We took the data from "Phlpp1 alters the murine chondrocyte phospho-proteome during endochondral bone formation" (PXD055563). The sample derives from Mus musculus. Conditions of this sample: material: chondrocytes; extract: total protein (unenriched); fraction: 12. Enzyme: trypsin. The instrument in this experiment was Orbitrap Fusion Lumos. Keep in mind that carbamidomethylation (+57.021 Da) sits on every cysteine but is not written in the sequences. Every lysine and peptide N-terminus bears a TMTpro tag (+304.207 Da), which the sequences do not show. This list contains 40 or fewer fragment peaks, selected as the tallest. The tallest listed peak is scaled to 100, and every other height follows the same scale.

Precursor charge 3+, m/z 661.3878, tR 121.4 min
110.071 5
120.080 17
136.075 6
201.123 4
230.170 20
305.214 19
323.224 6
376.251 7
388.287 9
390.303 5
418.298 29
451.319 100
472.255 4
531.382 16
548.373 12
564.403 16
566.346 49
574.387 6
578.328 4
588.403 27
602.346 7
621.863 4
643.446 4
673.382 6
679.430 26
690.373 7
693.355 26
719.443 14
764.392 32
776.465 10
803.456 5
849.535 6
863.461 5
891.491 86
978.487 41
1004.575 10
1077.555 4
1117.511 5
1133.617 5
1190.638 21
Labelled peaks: {"y1 +K": 451.319, "y2 +D": 566.346, "y3 +I": 679.430, "y5 +GL": 849.535, "b1 +L": 418.298, "b2 +L": 531.382, "b3 +G": 588.403, "b4 +M": 719.443, "b5 +G": 776.465, "b6 +D": 891.491, "b7 +I": 1004.575, "b8 +E": 1133.617, "b9 +G": 1190.638, "a1": 390.303, "intact tag": 305.214}
Assignment: LLGMGDIEGLIDK (prob. 0.99)
Molecular formula: C76[13C]14H154N16[15N]4O26S | Theoretical neutral mass: 1981.1415 Da | Matched intensity: 62% | Cleavages seen: 12 of 12 | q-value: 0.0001 | Precursor neutral mass: 1981.142 Da | Residues whose order the peaks leave open: none